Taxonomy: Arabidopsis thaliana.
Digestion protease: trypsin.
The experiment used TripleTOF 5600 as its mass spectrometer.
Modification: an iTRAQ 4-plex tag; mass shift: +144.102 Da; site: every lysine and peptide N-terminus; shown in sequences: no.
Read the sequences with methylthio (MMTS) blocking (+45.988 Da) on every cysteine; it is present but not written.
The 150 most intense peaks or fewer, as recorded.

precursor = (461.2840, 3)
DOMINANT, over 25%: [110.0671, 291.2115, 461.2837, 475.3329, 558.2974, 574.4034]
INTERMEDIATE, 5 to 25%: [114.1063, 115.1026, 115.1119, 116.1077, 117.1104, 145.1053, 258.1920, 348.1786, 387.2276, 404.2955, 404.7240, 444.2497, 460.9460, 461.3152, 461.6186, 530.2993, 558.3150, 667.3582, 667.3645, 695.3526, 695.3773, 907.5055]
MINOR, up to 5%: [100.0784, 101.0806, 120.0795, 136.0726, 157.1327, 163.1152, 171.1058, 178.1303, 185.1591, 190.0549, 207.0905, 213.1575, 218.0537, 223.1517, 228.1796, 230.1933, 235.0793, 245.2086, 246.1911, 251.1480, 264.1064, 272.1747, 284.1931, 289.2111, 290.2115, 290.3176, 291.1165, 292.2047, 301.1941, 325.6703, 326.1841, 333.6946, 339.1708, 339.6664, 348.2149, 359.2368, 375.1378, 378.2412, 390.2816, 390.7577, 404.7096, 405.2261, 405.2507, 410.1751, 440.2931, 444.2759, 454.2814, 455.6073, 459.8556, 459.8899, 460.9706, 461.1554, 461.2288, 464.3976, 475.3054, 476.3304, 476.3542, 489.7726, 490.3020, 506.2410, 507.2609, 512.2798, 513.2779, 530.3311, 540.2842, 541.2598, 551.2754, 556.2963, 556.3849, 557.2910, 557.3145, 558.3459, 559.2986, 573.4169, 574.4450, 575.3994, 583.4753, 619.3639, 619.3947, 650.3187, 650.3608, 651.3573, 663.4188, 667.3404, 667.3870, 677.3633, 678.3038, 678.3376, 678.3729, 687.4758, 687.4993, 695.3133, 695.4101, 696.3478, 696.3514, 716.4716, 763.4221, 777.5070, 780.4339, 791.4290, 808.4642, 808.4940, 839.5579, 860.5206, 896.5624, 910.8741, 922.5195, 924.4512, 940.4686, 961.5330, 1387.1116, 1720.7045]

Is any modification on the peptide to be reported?
None to report.

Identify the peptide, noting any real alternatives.
LEGNHLVAIK (firm)

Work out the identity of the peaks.
ion	m/z
y1	291.21
y2	404.30
y3	475.33
y4	574.40
y5	687.50
b1	258.19
b2	387.23
b3	444.25
b4	558.30
b5	695.35
b5^2	348.18
b6^2	404.72
b7	907.51
b8^2	489.77
b4-H2O	540.28
b4-NH3	541.26
b5-NH3	678.34
b5-H2O^2	339.17
b5-NH3^2	339.67
b8-NH3	961.53
a1	230.19
a2	359.24
a4	530.30
a5	667.36
parent-NH3^3	455.61
parent^3	461.28
internal LV	213.16
internal HL-CO	223.15
internal HL	251.15
internal LVA	284.19
reporter	114.11
reporter	115.10
reporter	115.11
reporter	116.11
reporter	117.11
b6^2 M+1	405.23
parent^3 M+1	461.62
b4 M+1	559.30

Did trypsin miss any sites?
Missed cleavages: none.

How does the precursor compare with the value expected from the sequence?
Calc. m/z 461.2850, error -2.2 ppm.